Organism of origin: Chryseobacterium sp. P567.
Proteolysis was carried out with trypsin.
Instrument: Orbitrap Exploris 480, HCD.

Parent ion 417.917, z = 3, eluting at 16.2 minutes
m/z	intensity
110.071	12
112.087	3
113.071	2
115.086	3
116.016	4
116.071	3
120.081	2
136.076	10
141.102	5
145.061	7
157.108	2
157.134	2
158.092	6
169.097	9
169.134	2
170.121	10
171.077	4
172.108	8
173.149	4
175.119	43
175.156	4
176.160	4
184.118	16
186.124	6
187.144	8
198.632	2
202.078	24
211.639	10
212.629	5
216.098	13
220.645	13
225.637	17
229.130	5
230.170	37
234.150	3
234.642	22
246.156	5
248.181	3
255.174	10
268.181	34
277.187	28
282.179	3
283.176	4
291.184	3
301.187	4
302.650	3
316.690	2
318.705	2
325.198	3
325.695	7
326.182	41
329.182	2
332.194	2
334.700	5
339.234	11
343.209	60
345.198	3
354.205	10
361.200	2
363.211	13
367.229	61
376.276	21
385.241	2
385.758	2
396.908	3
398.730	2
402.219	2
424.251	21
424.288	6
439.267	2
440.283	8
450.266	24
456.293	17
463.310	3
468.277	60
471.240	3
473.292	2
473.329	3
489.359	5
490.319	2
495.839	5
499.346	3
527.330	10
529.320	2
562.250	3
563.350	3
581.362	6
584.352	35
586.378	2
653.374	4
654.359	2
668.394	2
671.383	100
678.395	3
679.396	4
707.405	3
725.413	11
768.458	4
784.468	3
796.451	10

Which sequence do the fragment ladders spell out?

In neutral form, the 3+ precursor at m/z 417.917 has a mass of 1250.729 Da.

For the y series, read from the C-terminus and start from water plus a proton (19.018):
y1 175.119: +156.101 = R
y2 246.156: +71.037 = A
y3 343.209: +97.053 = P
y4 456.293: +113.084 = L/I
y5 527.330: +71.037 = A
y6 584.352: +57.022 = G
y7 671.383: +87.031 = S
y8 784.468: +113.085 = L/I
Gap from the last y ion to MH+: 467.27 = perhaps H + T, after taking off the terminal +229.16 (order unknown)

Stepping through the b ions from the N-terminus, beginning from a proton (1.007):
b1 367.229: +366.222 = H with the terminal +229.16
b2 468.277: +101.048 = T
b3 581.362: +113.085 = L/I
b4 668.394: +87.032 = S
b5 725.413: +57.019 = G
b6 796.451: +71.038 = A

The peptide comes out as (+229.16)-HTISGALPAR, calculated mass 1250.730 Da. Caveat: nothing in these steps tells L from I.

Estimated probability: 99%
Peak identities: H immonium at 110.07, R-NH3 immonium at 112.09, int. PA-CO at 141.10, int. SG at 145.06, y1-H2O at 157.11, y1-NH3 at 158.09, int. PA at 169.10, y3++ at 172.11, y1 at 175.12, b1++ at 184.12, int. SGA at 216.10, b2-H2O++ at 225.64, y2-NH3 at 229.13, cleaved tag at 230.17, b2++ at 234.64, y2 at 246.16, b3-H2O++ at 282.18, b3++ at 291.18, y3-H2O at 325.20, b4-H2O++ at 325.70, y3-NH3 at 326.18, int. ISGA at 329.18, b4++ at 334.70, a1 at 339.23, y3 at 343.21, b5-H2O++ at 354.21, b5++ at 363.21, b1 at 367.23, b6++ at 398.73, y4-NH3 at 439.27, a2 at 440.28, b2-H2O at 450.27, y4 at 456.29, b2 at 468.28, y5 at 527.33, b3-H2O at 563.35, b3 at 581.36, y6 at 584.35, y7-H2O at 653.37, y7-NH3 at 654.36, b4 at 668.39, y7 at 671.38, b5-H2O at 707.41, b5 at 725.41, a6 at 768.46, y8 at 784.47, b6 at 796.45